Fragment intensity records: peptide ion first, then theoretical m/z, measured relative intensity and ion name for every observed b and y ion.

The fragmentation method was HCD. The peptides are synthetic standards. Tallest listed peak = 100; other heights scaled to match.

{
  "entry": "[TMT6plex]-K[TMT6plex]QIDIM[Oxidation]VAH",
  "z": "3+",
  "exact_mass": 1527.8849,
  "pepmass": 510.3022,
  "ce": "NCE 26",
  "peak_list": [[687.41,100,"b8^2+"],[651.90,63,"b7^2+"],[602.36,64,"b6^2+"],[586.30,3,"y5"],[528.84,26,"b5^2+"],[472.30,30,"b4^2+"],[414.79,2,"b3^2+"],[358.25,1,"b2^2+"],[326.18,2,"y3"],[294.22,1,"b1^2+"],[227.11,13,"y2"],[156.08,68,"y1"]]
}

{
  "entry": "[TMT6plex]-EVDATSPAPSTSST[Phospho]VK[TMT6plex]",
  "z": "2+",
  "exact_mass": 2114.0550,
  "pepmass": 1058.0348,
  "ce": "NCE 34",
  "peak_list": [[1542.76,13,"y13"],[1459.71,3,"b13"],[1372.68,4,"b12"],[1370.68,3,"y11"],[1285.65,3,"b11"],[1283.64,6,"y10"],[1184.60,5,"b10"],[1115.55,7,"y8"],[1097.57,3,"b9"],[931.47,2,"y6"],[929.48,4,"b7"],[832.42,64,"b6"],[830.42,3,"y5"],[745.39,43,"b5"],[644.35,35,"b4"],[642.33,3,"y10^2+"],[573.31,100,"b3"],[475.34,55,"y2"],[458.28,24,"b2"],[376.28,70,"y1"],[359.21,36,"b1"]]
}

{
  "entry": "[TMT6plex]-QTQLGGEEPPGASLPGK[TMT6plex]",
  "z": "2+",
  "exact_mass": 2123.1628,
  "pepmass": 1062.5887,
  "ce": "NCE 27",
  "peak_list": [[1766.95,2,"y16"],[1594.83,11,"b14"],[1537.84,2,"y14"],[1481.74,3,"b13"],[1424.76,6,"y13"],[1394.71,4,"b12"],[1367.74,2,"y12"],[1323.67,2,"b11"],[1181.67,7,"y10"],[1169.60,5,"b9"],[1072.55,76,"b8"],[1052.63,76,"y9"],[955.58,9,"y8"],[943.50,19,"b7"],[883.98,2,"y16^2+"],[858.52,3,"y7"],[814.46,4,"b6"],[801.50,3,"y6"],[757.44,10,"b5"],[730.47,12,"y5"],[700.42,19,"b4"],[643.43,10,"y4"],[587.34,15,"b3"],[530.35,100,"y3"],[526.82,6,"y9^2+"],[459.28,7,"b2"],[433.30,2,"y2"],[376.28,8,"y1"],[358.23,13,"b1"]]
}

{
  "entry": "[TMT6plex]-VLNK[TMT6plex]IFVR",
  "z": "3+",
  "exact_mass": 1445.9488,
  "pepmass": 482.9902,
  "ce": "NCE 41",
  "peak_list": [[1118.72,9,"y7"],[1005.64,3,"y6"],[891.60,1,"y5"],[587.39,21,"b6^2+"],[559.87,21,"y7^2+"],[556.37,11,"b3"],[534.34,7,"y4"],[513.86,41,"b5^2+"],[503.32,6,"y6^2+"],[457.32,100,"b4^2+"],[446.30,2,"y5^2+"],[442.32,20,"b2"],[421.26,8,"y3"],[329.24,26,"b1"],[274.19,6,"y2"],[175.12,75,"y1"]]
}